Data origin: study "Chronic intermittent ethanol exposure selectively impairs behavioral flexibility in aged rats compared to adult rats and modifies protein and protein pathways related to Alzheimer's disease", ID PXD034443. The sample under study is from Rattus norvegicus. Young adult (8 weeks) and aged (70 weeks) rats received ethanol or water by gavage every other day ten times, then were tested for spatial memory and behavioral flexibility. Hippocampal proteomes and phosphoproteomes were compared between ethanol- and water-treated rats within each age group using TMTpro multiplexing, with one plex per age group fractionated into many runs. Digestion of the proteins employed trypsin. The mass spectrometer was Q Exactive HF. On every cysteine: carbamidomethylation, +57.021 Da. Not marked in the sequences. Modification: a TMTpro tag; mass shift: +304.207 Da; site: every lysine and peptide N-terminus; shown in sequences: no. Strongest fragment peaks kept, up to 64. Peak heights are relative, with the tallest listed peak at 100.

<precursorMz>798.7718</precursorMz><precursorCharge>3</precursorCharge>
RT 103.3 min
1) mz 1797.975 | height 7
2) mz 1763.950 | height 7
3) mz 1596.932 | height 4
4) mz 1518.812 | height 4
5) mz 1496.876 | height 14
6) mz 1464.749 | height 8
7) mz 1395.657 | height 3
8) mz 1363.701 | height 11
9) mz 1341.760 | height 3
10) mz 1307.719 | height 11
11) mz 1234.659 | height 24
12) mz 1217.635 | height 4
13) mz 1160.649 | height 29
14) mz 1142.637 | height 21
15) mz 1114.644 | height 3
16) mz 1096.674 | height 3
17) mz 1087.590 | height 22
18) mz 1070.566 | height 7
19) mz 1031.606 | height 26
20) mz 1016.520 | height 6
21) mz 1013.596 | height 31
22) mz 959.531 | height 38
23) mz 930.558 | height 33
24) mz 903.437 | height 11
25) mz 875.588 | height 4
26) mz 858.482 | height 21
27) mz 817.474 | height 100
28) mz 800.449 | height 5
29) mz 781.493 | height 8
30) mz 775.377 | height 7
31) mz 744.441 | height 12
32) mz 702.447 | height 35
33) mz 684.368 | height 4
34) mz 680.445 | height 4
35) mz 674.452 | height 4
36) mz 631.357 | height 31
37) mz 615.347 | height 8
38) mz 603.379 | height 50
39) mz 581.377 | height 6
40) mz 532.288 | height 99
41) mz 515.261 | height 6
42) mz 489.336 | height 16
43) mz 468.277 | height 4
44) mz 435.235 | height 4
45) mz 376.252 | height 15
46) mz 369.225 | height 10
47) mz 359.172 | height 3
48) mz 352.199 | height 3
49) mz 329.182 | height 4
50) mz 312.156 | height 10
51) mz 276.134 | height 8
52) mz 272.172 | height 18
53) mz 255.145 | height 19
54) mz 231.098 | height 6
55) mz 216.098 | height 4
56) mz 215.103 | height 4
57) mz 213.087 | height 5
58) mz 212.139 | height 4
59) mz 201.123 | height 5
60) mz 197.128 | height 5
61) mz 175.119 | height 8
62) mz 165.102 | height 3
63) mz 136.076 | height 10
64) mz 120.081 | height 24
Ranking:
- ALNVDLTEFQTNLVPYPR - almost certain, 99%
Modified residues: only the fixed ones; Molecular formula: C103[13C]7H173N25[15N]2O32; Monoisotopic mass: 2393.2916 Da; Error: +0.8 ppm; Explained intensity: 85%; Backbone bonds with an ion: 17 of 17; Cleavage: one end was not made by the enzyme; Order taken from the database: none
Ion assignments:
mz,ion
120.081,Imm-F
136.076,Imm-Y
175.119,y1
197.128,int(VP)
213.087,int(TE-18)
215.103,int(VD)
216.098,int(TN)
231.098,int(TE)
255.145,y2-17
272.172,y2
276.134,int(FQ)
329.182,int(TNL)
376.252,b1
435.235,y3
489.336,b2
515.261,y4-17
532.288,y4
603.379,b3
631.357,y5
674.452,a4
702.447,b4
744.441,y6
800.449,b5-17
817.474,b5
858.482,y7
930.558,b6
959.531,y8
1013.596,b7-18
1031.606,b7
1070.566,y9-17
1087.590,y9
1142.637,b8-18
1160.649,b8
1217.635,y10-17
1234.659,y10
1307.719,b9
1363.701,y11
1464.749,y12
1518.812,b11-18
1763.950,b13